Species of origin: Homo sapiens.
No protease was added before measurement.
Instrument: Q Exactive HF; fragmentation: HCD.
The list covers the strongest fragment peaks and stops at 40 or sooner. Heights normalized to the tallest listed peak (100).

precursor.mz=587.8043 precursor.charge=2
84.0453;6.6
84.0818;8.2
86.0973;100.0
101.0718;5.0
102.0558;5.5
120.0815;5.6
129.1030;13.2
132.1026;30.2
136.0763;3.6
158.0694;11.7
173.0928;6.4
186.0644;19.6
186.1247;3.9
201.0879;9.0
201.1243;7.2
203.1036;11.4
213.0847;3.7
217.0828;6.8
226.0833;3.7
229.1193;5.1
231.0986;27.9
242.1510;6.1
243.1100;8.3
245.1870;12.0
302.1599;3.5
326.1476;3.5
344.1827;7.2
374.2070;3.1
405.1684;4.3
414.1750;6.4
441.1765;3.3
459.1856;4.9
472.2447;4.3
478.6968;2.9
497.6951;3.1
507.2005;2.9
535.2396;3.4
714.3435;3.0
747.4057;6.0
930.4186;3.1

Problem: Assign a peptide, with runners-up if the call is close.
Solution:
1) TEIQNQTDLL: 99%

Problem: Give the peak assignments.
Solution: 84.05 (imm E-H2O), 86.10 (imm L/I), 101.07 (imm Q), 102.06 (imm E), 132.10 (y(1)), 201.12 (DL-CO internal), 203.10 (a(2)), 213.08 (b(2)-H2O), 217.08 (TD internal), 229.12 (DL internal), 231.10 (b(2)), 242.15 (IQ internal), 243.11 (QN internal), 245.19 (y(2)), 344.18 (b(3)), 459.19 (NQTD internal), 472.24 (b(4)), 714.34 (b(6)), 930.42 (b(8))

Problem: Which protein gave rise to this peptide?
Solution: Isoleucine--tRNA ligase, cytoplasmic (IARS1, P41252), residues 1136 to 1145.

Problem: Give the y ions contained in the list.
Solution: y1 and y2.